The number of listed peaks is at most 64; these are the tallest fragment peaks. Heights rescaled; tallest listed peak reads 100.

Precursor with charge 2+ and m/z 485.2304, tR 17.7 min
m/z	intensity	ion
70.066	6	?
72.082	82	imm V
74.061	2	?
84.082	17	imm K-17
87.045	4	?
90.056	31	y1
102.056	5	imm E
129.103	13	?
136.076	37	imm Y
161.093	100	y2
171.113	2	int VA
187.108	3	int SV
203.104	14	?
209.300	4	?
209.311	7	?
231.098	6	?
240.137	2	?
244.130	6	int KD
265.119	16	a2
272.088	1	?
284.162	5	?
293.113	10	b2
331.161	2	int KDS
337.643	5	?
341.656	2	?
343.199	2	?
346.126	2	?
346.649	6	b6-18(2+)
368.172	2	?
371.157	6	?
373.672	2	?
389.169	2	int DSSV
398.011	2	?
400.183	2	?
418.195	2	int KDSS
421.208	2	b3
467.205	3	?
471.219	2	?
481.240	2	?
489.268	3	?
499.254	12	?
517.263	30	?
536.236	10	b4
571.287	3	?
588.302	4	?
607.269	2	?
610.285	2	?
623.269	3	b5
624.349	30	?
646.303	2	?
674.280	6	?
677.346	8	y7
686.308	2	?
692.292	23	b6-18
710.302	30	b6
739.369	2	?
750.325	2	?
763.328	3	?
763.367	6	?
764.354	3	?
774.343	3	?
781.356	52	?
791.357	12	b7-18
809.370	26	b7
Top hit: YEKDSSVAA, very high
Modifications: none | Formula: C41H64N10O17 | Theoretical neutral mass: 968.4451 Da | Precursor mass error: +1.2 ppm | Explained intensity: 62% | Cleavages seen: 7 of 8 | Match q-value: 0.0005 | Protein: Cleavage and polyadenylation specificity factor subunit 5 (NUDT21, O43809) | Protein's organism: Homo sapiens | Stretches of unproven order: Y1-E2

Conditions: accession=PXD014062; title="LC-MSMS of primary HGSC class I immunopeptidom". The specimen is from Homo sapiens. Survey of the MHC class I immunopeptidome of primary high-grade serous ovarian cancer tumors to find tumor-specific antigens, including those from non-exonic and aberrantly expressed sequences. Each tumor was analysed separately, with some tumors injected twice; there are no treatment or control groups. Conditions of this sample: material: ovarian tumor tissue; clinical group: high-grade serous ovarian carcinoma; extract: MHC class I immunoprecipitated peptides (W6/32). Peptides analyzed as is, no protease digest. For these measurements the instrument was Q Exactive HF.